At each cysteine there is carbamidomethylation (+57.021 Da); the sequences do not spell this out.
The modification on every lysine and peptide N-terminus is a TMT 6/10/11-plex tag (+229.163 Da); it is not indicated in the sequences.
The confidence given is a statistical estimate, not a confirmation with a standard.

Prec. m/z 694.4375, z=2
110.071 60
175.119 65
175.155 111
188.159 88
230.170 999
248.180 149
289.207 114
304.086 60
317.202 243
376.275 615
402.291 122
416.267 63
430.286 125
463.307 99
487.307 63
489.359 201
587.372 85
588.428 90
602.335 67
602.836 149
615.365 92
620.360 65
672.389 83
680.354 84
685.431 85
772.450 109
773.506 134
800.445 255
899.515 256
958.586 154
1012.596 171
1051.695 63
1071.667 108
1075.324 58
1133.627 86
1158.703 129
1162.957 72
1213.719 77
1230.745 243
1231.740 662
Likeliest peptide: SLGQGQVIK [99%]
PTMs: only the fixed ones; Formula: C56[13C]8H112N14[15N]2O17; Intensity explained: 63%; Cleavage: one end was not made by the enzyme; Order taken from the database: none
Identified fragments:
ion	m/z
whole tag	230.170
a1	289.207
b1	317.202
y1	376.275
a2	402.291
b2	430.286
b3	487.307
y2	489.359
a4	587.372
y3	588.428
b4	615.365
b5	672.389
precursor-H2O(2+)	685.431
a6	772.450
y5	773.506
b6	800.445
b7	899.515
y7	958.586
b8	1012.596
y8	1071.667

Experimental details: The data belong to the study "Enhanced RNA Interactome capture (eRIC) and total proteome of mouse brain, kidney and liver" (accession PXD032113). The analysed material came from Mus musculus. Sample details: strain: C57BL/6J; genotype: wild type. Digest: trypsin. For these measurements the instrument was Orbitrap Fusion Lumos.